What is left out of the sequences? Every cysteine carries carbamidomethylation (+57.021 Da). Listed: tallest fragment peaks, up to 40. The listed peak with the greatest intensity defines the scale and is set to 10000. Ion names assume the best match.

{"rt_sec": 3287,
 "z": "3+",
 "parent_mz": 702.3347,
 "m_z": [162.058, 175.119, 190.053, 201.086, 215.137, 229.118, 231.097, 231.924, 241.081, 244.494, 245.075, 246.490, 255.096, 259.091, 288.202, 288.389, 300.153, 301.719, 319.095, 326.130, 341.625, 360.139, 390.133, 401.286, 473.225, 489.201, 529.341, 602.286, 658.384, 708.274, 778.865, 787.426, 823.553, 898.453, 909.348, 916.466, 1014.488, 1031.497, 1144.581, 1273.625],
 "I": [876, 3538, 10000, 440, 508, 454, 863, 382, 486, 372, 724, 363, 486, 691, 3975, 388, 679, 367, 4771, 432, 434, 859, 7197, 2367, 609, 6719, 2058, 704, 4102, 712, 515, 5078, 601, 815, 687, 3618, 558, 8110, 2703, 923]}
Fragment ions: a1 (162.06), y1 (175.12), b1 (190.05), EA internal (201.09), LT internal (215.14), LD internal (229.12), TE internal (231.10), EE-H2O internal (241.08), DE internal (245.08), b2-CH4SO (255.10), EE internal (259.09), y2 (288.20), EAV internal (300.15), b2 (319.10), TEE internal (360.14), b3 (390.13), y3 (401.29), LTEE internal (473.23), b4 (489.20), y4 (529.34), b5 (602.29), y5 (658.38), y6 (787.43), y7-H2O (898.45), y7 (916.47), y8 (1031.50), y9 (1144.58), y10 (1273.63)
Putative peptide: [Acetyl]-M[Oxidation]EAVLTEELDEEEQLLR
Match probability: 99%
Mods: acetylation on the N-terminus and oxidation on M1 | Precursor error: -2.8 ppm | Share of listed intensity explained: 93% | Source protein: Deubiquitinase OTUD6B (OTUD6B, Q8N6M0) | Taxon: Homo sapiens

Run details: The sample comes from Homo sapiens. Digestion of the proteins employed trypsin. Frag. method: HCD.